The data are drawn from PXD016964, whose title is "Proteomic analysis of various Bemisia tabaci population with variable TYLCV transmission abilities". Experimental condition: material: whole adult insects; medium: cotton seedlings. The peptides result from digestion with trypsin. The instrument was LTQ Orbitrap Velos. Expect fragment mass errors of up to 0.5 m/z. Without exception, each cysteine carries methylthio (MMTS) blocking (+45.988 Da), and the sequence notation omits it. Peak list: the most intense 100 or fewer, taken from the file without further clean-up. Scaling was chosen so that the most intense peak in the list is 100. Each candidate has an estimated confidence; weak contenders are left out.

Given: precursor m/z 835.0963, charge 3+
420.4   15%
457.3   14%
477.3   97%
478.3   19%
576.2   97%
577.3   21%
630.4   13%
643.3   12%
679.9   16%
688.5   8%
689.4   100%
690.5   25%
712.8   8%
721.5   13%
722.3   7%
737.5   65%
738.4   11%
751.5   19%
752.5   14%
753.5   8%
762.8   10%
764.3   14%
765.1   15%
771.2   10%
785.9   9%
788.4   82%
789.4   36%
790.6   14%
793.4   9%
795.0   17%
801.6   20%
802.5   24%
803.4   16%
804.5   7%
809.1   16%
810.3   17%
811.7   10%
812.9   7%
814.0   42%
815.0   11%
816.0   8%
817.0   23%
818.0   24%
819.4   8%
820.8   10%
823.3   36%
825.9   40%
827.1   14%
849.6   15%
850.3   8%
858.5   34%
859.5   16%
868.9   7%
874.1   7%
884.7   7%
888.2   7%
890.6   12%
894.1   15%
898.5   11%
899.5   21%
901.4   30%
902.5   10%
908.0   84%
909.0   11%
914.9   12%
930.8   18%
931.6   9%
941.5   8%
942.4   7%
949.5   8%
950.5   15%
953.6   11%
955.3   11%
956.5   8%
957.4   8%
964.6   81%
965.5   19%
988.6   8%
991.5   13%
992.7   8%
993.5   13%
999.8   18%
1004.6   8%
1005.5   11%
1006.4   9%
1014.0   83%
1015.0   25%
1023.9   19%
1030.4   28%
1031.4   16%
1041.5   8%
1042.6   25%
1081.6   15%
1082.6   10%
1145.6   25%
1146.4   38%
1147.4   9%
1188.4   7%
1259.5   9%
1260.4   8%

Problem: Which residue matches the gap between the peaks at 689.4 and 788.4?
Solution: Gap 99.0: valine (V), residue mass 99.1.

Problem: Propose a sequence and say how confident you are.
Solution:
  VLEDADMNKKDVDEIVLVGGSTR, 99%

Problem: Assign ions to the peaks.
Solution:
477.3	y5+
576.2	y6+
689.4	y7+
788.4	y8+
901.4	y9+
1145.6	y11+
988.6	y18++
1023.9	y19++
1081.6	y20++
1146.4	y21++
888.2	b8+
1259.5	b11+
630.4	b11++
679.9	b12++
737.5	b13++
858.5	b15++
908.0	b16++
964.6	b17++
1014.0	b18++
1042.6	b19++
478.3	y5+ iso1
577.3	y6+ iso1
690.5	y7+ iso1
789.4	y8+ iso1
902.5	y9+ iso1
1260.4	b11+ iso1

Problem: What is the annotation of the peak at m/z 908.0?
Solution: The ion at m/z 908.0 is b16++, corresponding to the first 16 residues (VLEDADMNKKDVDEIV), charge 2+.

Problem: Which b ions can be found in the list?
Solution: b8, b11, b12, b13, b15, b16, b17, b18 and b19.

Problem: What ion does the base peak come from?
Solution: At m/z 689.4 the ion is y7+, which denotes the last 7 residues (LVGGSTR), charge 1+.